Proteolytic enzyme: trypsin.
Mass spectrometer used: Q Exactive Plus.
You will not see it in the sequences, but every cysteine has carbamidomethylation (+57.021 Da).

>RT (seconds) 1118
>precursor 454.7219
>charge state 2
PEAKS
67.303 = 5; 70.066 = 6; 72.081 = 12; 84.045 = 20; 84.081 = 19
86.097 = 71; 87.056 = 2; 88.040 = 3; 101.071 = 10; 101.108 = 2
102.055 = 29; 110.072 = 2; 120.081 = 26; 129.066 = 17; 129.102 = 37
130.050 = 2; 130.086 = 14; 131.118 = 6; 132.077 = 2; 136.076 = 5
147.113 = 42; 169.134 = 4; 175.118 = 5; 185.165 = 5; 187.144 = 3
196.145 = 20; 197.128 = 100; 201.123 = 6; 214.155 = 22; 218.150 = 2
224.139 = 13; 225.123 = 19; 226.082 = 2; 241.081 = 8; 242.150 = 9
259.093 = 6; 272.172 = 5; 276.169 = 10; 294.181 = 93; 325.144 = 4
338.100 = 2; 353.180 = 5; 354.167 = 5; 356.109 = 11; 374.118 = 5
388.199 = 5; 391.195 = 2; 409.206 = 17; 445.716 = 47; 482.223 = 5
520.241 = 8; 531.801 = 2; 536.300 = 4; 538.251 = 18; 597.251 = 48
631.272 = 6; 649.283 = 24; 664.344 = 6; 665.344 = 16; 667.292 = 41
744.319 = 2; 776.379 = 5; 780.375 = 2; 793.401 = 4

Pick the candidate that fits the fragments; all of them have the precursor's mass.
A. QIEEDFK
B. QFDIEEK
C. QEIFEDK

Answer: A
Matches (b and y ions) = 7 for A, 2 for B and 3 for C.

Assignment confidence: 99%
Assigned peaks: 84.045 [imm E-H2O], 84.081 [imm K-NH3], 86.097 [imm L/I], 88.040 [imm D], 101.071 [a1], 101.108 [imm K], 102.055 [imm E], 120.081 [imm F], 129.102 [y1-H2O], 130.086 [y1-NH3], 147.113 [y1], 214.155 [a2], 224.139 [b2-H2O], 225.123 [b2-NH3], 241.081 [internal EE-H2O], 242.150 [b2], 259.093 [internal EE], 276.169 [y2-H2O], 294.181 [y2], 325.144 [y5-H2O^2], 353.180 [b3-H2O], 354.167 [b3-NH3], 356.109 [internal EED-H2O], 374.118 [internal EED], 391.195 [y3-H2O], 409.206 [y3], 445.716 [precursor-H2O^2], 482.223 [b4-H2O], 520.241 [y4-H2O], 538.251 [y4], 597.251 [b5-H2O], 649.283 [y5-H2O], 667.292 [y5], 744.319 [b6-H2O], 780.375 [y6]